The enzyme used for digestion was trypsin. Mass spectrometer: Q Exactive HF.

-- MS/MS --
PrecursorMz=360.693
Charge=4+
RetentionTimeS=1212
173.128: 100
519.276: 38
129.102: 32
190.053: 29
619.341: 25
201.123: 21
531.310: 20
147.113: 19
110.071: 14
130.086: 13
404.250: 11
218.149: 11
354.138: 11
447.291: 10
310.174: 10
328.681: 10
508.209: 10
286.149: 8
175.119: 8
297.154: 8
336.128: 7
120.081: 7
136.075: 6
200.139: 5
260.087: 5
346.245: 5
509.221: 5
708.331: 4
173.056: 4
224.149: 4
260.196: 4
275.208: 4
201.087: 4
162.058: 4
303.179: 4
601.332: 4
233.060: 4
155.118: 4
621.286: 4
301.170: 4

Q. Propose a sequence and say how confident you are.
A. SEHPGLSIGDTAKK
Confidence: secure

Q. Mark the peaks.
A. 147.113 [y1], 275.208 [y2], 346.245 [y3], 447.291 [y4], 224.149 [y4++], 619.341 [y6], 310.174 [y6++], 354.138 [b3], 508.209 [b5], 708.331 [b7], 129.102 [y1-H2O], 130.086 [y1-NH3], 601.332 [y6-H2O], 301.170 [y6-H2O++], 336.128 [b3-H2O], 110.071 [imm H]

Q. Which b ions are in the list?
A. b3, b5 and b7.

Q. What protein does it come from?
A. High mobility group protein B2 (HMGB2, P40673), residues 115 to 128; the same sequence is also encoded elsewhere (other genes: 1).

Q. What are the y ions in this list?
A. y1, y2, y3, y4 and y6.